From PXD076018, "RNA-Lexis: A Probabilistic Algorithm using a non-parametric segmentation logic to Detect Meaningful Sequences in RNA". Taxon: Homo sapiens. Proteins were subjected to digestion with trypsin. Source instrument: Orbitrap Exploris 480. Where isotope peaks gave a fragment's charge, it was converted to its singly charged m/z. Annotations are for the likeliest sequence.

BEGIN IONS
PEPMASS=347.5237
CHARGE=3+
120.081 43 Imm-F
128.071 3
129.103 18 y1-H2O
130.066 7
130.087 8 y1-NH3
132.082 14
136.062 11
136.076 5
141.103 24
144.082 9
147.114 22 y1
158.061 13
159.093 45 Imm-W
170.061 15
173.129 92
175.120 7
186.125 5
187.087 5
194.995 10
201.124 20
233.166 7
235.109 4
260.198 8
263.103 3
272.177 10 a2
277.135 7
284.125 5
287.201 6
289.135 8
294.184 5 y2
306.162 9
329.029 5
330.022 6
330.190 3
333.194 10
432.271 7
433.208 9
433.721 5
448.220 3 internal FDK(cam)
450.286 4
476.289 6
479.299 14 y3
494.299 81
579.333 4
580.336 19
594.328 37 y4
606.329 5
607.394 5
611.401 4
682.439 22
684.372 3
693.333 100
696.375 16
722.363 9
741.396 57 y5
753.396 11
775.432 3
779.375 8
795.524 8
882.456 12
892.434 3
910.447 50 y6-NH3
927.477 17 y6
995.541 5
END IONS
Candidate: IWFDK(cam)FK
Confidence: probable
Modified residues: carbamidomethylation on K5
Error: +0.2 ppm
Share of listed intensity explained: 33%
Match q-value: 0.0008
Protein: Elongation factor 1-delta (EEF1D, P29692)
Location: 11-17
Protein's organism: Homo sapiens